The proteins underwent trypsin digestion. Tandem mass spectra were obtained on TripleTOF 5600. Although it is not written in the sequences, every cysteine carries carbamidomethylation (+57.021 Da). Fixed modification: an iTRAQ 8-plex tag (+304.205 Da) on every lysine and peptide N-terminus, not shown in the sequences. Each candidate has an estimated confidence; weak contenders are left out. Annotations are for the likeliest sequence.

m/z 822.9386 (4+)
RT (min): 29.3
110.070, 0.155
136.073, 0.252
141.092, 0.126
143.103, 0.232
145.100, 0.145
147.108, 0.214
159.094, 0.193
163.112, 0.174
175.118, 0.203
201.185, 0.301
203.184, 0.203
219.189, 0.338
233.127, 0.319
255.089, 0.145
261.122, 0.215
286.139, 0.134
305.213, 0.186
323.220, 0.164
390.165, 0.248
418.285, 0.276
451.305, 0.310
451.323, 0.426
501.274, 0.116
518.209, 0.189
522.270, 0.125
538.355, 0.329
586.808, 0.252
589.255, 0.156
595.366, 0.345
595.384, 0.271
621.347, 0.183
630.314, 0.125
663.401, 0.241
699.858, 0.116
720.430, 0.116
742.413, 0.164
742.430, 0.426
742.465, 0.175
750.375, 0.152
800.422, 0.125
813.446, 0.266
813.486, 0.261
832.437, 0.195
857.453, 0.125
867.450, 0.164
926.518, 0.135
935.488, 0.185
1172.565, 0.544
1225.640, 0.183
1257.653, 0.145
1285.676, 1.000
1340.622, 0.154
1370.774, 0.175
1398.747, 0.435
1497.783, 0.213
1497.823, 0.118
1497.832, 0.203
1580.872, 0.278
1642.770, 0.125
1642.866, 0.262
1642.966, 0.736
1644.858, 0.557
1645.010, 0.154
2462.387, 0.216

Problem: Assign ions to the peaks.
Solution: 110.070 -> H immonium, 136.073 -> Y immonium, 286.139 -> internal-TSP, 305.213 -> intact tag, 390.165 -> internal-PYE, 451.323 -> y1, 522.270 -> b7++, 538.355 -> y2, 595.366 -> y3, 621.347 -> b3, 720.430 -> b4, 742.430 -> y4, 813.486 -> y5, 935.488 -> b15-H2O++, 1172.565 -> b8, 1285.676 -> b9, 1398.747 -> b10, 1497.823 -> b11, 1580.872 -> b12-H2O, 1644.858 -> precursor++

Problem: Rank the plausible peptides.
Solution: TTNVHGEELIVTTTSPYEQAAFGSK, 99%

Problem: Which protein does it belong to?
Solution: MPN domain-containing protein (Ahy_A07g037399, A0A445CIN5), residues 2056 to 2080.

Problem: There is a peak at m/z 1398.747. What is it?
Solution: Peak m/z 1398.747 -> b10: the first 10 residues (TTNVHGEELI), charge 1+.